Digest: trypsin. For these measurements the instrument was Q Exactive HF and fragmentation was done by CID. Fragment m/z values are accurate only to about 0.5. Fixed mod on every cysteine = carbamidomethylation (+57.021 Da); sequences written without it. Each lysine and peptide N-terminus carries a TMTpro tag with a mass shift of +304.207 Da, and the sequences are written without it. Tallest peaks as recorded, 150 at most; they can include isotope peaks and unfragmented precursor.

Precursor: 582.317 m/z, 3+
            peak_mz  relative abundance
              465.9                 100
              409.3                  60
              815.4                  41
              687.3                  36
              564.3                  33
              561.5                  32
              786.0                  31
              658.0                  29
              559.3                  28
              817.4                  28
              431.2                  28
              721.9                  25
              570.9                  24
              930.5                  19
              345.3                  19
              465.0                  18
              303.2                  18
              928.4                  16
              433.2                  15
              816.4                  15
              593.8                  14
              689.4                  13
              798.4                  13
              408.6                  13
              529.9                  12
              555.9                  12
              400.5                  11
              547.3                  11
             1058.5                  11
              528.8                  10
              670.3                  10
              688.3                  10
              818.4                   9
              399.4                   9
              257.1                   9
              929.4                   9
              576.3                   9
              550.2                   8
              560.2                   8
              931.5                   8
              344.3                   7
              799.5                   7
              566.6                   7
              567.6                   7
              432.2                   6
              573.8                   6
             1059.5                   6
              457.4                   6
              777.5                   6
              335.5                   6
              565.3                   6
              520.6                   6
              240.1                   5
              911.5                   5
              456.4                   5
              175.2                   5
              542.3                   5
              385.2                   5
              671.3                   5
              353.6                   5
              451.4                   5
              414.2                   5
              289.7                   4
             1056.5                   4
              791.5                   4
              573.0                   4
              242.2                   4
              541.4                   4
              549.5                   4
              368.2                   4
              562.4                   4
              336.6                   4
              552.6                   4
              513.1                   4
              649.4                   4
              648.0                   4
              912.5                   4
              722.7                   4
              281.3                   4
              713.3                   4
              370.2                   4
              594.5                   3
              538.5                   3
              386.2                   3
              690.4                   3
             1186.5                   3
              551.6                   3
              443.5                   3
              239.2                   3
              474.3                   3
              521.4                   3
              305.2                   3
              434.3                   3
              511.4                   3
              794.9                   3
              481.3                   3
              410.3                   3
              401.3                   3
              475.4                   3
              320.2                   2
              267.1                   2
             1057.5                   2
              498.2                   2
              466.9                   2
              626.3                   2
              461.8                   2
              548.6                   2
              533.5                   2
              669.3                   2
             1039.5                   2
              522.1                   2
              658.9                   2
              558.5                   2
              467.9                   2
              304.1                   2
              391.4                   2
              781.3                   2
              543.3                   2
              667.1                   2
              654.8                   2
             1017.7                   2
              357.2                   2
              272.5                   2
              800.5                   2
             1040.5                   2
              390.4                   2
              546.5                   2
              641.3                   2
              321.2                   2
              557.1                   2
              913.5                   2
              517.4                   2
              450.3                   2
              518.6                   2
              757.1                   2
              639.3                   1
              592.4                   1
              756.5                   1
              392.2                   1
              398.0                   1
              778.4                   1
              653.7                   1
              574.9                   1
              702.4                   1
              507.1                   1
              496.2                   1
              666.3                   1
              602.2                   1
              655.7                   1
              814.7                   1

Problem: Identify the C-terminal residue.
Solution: R, arginine.

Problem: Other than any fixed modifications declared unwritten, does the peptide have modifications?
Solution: No, none to report.

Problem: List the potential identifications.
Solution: QQQQLQQQQQR, 0.99

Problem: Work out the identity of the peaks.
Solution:
mz,ion
175.2,y1
303.2,y2
345.3,b3(2+)
408.6,y6(2+)
409.3,b4(2+)
414.2,y3-NH3
431.2,y3
432.2,y3 13C
433.2,b1
434.3,b1 13C
465.0,y7(2+)
465.9,b5(2+)
528.8,y8(2+)
529.9,b6(2+)
542.3,y4-NH3
559.3,y4
560.2,y4 13C
561.5,b2
562.4,b2 13C
576.3,precursor-H2O(3+)
593.8,b7(2+)
658.0,b8(2+)
670.3,y5-NH3
687.3,y5
688.3,y5 13C
689.4,b3
690.4,b3 13C
721.9,b9(2+)
786.0,b10(2+)
798.4,y6-NH3
799.5,y6-NH3 13C
815.4,y6
816.4,y6 13C
817.4,b4
818.4,b4 13C
928.4,y7
929.4,y7 13C
930.5,b5
931.5,b5 13C
1056.5,y8
1057.5,y8 13C
1058.5,b6
1059.5,b6 13C
1186.5,b7

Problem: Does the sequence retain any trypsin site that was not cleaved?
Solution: No missed cleavages.

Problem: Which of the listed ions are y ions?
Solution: y1, y2, y3, y4, y5, y6, y7 and y8.

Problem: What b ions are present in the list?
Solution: b1, b2, b3, b4, b5, b6, b7, b8, b9 and b10.

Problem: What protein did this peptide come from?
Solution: Misshapen-like kinase 1 (MINK1, Q8N4C8), residues 371 to 381.